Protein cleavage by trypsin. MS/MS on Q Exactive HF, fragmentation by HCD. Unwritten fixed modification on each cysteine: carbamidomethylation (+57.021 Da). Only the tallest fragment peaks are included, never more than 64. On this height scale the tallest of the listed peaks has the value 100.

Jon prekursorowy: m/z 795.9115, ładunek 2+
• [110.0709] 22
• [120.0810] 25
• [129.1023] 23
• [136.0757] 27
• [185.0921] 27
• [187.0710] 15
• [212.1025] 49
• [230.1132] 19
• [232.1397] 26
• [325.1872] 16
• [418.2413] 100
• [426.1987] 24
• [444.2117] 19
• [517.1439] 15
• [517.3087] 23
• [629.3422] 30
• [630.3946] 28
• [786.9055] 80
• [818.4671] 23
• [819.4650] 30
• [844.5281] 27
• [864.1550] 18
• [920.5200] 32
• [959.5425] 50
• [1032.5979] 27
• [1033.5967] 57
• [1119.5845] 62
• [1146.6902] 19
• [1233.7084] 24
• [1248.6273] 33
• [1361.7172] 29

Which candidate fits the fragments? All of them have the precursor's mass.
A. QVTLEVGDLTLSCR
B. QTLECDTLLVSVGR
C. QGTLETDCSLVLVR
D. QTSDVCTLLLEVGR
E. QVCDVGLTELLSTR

B, namely QTLECDTLLVSVGR. Series b and y, matched ions: 0 for A, 10 for B, 0 for C, 3 for D and 1 for E.

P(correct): 99%
Fragment assignments:
  212.1025 b2-H2O
  230.1132 b2
  232.1397 y2
  325.1872 b3-H2O
  418.2413 y4
  517.3087 y5
  630.3946 y6
  786.9055 prec-H2O++
  844.5281 y8
  959.5425 y9
  1119.5845 y10
  1248.6273 y11
  1361.7172 y12